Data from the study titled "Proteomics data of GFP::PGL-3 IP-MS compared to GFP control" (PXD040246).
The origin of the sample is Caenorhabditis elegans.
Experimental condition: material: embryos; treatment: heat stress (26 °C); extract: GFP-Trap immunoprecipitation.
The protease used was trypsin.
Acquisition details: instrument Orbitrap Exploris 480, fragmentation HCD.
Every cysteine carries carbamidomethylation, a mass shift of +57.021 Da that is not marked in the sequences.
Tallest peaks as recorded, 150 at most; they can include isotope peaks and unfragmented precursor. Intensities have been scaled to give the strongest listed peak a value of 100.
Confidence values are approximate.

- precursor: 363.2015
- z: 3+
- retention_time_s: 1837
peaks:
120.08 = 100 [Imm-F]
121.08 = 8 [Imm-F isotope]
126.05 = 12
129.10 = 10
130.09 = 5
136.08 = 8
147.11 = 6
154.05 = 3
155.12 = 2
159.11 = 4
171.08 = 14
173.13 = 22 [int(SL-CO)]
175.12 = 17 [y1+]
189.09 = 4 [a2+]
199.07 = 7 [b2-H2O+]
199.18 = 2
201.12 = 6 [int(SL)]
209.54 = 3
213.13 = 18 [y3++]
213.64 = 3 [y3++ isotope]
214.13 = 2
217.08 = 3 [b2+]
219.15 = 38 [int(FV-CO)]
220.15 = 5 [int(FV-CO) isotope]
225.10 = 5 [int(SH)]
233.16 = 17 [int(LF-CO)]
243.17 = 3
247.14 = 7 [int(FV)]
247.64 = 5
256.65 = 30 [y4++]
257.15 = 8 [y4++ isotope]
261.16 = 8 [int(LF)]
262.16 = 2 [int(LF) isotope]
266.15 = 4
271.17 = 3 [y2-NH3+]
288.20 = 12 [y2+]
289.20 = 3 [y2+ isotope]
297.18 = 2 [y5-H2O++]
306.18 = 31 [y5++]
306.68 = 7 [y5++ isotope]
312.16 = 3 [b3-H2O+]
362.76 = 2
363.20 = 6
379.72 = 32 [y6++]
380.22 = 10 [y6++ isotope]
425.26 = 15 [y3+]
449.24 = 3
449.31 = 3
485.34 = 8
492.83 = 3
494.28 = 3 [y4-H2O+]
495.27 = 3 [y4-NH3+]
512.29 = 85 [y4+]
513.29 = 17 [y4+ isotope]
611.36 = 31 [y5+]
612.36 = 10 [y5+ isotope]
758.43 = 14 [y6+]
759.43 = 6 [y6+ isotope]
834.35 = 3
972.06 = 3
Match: ESLFVSHIR - 99%
PTMs: none; Monoisotopic mass: 1086.5822 Da; Precursor error: +0.4 ppm; Matched intensity: 84%; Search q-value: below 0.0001; Neutral mass: 1086.583 Da; Stretches of unproven order: E1-S2